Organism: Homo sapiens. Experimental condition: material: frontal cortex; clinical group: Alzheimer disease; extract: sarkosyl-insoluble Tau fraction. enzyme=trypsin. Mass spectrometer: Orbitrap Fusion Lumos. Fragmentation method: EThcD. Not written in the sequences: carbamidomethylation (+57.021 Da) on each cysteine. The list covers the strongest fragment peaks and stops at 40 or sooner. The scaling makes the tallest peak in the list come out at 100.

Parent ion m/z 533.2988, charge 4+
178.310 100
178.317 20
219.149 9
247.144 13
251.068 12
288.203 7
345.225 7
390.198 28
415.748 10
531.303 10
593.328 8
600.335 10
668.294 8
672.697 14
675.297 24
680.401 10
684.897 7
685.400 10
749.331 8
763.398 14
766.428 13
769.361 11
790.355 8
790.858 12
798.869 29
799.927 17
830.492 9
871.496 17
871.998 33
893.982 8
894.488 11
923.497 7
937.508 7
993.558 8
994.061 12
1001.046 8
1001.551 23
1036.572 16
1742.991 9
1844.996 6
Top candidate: [Acetyl]-SDKLPYKVADIGLAAWGRK - fairly confident
PTMs: acetylation on the N-terminus
Molecular formula: C98H156N26O27
Intensity explained: 32%
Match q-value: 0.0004
Organism: Homo sapiens
Order not shown by the fragments: S1-K3, L4-P5, K7-A9, D10-W16
Ions assigned:
- z2+H, 288.203
- z3+H, 345.225
- c3, 390.198
- c9++, 531.303
- c5, 600.335
- z13++, 684.897
- z13++ isotope, 685.400
- c6, 763.398
- z14++, 766.428
- z16++, 871.496
- z16++ isotope, 871.998
- c16++, 894.488
- c18++, 1001.046
- z16+H, 1742.991
- c17, 1844.996